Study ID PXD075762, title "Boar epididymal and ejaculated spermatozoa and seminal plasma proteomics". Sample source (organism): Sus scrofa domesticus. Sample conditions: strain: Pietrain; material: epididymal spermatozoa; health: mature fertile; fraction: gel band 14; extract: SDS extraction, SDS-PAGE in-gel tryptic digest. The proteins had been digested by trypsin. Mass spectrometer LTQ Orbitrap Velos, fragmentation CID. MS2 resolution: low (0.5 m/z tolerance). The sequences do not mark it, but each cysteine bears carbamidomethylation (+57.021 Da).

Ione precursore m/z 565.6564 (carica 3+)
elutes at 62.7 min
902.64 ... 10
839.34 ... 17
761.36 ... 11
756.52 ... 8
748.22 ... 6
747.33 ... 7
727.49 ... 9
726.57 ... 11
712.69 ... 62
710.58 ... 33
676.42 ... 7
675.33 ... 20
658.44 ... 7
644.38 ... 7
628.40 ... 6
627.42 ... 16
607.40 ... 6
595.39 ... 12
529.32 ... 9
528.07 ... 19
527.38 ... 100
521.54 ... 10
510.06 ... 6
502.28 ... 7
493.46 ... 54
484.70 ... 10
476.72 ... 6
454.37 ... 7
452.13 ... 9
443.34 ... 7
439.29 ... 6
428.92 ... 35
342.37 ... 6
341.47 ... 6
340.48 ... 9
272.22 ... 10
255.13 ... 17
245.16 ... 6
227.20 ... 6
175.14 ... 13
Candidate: DRPLLDELVALRER
Confidence: confident, 99%
Other contenders: none close
Modified residues: none | Calculated mass: 1693.9475 Da | Precursor mass error: -0.1 ppm | Matched intensity: 69% | Backbone bonds with an ion: 9 of 13 | Observed mass: 1693.947 Da | Stretches of unproven order: P3-L4, A10-E13
What each peak is:
902.64 ... 10 "unassigned"
839.34 ... 17 "b7"
761.36 ... 11 "b13^2"
756.52 ... 8 "unassigned"
748.22 ... 6 "unassigned"
747.33 ... 7 "unassigned"
727.49 ... 9 "unassigned"
726.57 ... 11 "y6-NH3"
712.69 ... 62 "y12^2"
710.58 ... 33 "b6"
676.42 ... 7 "unassigned"
675.33 ... 20 "unassigned"
658.44 ... 7 "unassigned"
644.38 ... 7 "y5"
628.40 ... 6 "y5-NH3 13C"
627.42 ... 16 "y5-NH3"
607.40 ... 6 "y10^2"
595.39 ... 12 "b5"
529.32 ... 9 "unassigned"
528.07 ... 19 "unassigned"
527.38 ... 100 "y13^3"
521.54 ... 10 "unassigned"
510.06 ... 6 "unassigned"
502.28 ... 7 "unassigned"
493.46 ... 54 "y8^2"
484.70 ... 10 "unassigned"
476.72 ... 6 "b8^2"
454.37 ... 7 "a4"
452.13 ... 9 "unassigned"
443.34 ... 7 "unassigned"
439.29 ... 6 "unassigned"
428.92 ... 35 "y7^2"
342.37 ... 6 "unassigned"
341.47 ... 6 "unassigned"
340.48 ... 9 "unassigned"
272.22 ... 10 "b2"
255.13 ... 17 "b2-NH3"
245.16 ... 6 "unassigned"
227.20 ... 6 "unassigned"
175.14 ... 13 "y1"